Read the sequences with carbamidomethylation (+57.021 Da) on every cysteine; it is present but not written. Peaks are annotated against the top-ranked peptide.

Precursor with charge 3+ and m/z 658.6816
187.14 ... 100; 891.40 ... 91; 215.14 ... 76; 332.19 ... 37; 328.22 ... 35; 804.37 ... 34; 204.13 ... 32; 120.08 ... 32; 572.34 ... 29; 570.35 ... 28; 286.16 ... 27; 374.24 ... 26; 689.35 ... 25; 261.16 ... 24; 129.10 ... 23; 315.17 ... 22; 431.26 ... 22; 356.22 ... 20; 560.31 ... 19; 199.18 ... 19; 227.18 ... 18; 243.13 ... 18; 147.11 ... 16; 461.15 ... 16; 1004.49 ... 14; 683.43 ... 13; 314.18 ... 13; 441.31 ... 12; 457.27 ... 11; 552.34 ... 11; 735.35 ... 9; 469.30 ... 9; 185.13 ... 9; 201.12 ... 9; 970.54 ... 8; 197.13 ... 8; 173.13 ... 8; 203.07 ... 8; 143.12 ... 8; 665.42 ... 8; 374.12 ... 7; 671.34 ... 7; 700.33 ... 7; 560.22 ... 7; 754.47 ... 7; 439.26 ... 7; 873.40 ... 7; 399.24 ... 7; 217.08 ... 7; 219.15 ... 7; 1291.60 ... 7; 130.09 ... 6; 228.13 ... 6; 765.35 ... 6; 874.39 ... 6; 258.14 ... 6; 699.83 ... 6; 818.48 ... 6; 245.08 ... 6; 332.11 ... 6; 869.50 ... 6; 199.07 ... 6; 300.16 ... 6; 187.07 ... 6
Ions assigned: 129.10 y1-18; 130.09 y1-17; 147.11 y1; 173.13 internal LS-28; 185.13 internal IA; 187.07 internal AD; 187.14 a2; 197.13 b2-18; 199.07 internal DT-18; 199.18 internal LL-28; 201.12 internal LS; 203.07 internal SD; 204.13 y2; 215.14 b2; 217.08 internal DT; 227.18 internal LL; 228.13 internal VQ; 243.13 internal IE; 245.08 internal DE; 300.16 internal IAD; 314.18 y3-18; 315.17 y3-17; 328.22 b3; 332.11 internal SDE; 332.19 y3; 356.22 internal LIE; 374.12 internal DEE; 431.26 y4; 441.31 b4; 461.15 internal SDEE; 469.30 internal LLIE; 552.34 b5-18; 560.31 y5; 570.35 b5; 665.42 b6-18; 671.34 y6-18; 683.43 b6; 689.35 y6; 754.47 b7; 804.37 y7; 869.50 b8; 873.40 y8-18; 874.39 y8-17; 891.40 y8; 970.54 b9; 1004.49 y9; 1291.60 y12
Leading candidate: TLLIEIADTLSDEEVQGK (high, 99%)
Intensity explained: 80%
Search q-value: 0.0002
Observed mass: 1973.023 Da
Stretches of unproven order: T1-L2

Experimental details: Proteolysis: trypsin. Instrument and fragmentation method: Orbitrap Exploris 480, HCD.